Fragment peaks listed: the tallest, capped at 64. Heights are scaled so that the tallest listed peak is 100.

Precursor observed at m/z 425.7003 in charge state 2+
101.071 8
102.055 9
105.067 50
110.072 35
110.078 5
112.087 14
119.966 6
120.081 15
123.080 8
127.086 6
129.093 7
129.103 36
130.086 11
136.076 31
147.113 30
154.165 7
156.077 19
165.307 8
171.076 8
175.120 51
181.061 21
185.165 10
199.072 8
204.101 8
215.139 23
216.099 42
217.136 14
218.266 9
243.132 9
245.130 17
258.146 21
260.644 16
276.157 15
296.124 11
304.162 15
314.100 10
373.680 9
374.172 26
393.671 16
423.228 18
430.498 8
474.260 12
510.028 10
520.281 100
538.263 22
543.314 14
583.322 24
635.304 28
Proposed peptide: SQDPFEK
ID confidence: confident
PTMs: none; Elemental formula: C37H55N9O14; Monoisotopic mass: 849.3868 Da; Mass error: -0.9 ppm; Protein match: L-amino-acid oxidase (IL4I1, Q96RQ9); Location: 29-35; Observed mass: 849.386 Da; Residues the ladder does not order: S1-Q2
Peak labels: Q immonium 101.071, E immonium 102.055, F immonium 120.081, y_1-H2O 129.103, y_1-NH3 130.086, y_1 147.113, b_2-NH3 199.072, b_2 216.099, y_2-H2O 258.146, y_4 2+ 260.644, y_2 276.157, b_3-NH3 314.100, internal PFE 374.172, y_3 423.228, y_4 520.281, y_5 635.304

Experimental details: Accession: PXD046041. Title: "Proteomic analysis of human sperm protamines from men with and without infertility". The sample originates from Homo sapiens. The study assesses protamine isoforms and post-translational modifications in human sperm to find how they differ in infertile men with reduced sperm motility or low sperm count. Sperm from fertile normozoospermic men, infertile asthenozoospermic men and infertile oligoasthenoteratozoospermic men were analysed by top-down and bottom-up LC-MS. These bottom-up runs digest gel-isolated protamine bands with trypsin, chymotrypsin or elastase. Conditions of this sample: material: sperm; extract: acid-extracted protamines, gel bands of protamine 1 and 2. Digestion: trypsin. What were the spectra measured on? Orbitrap Fusion Lumos.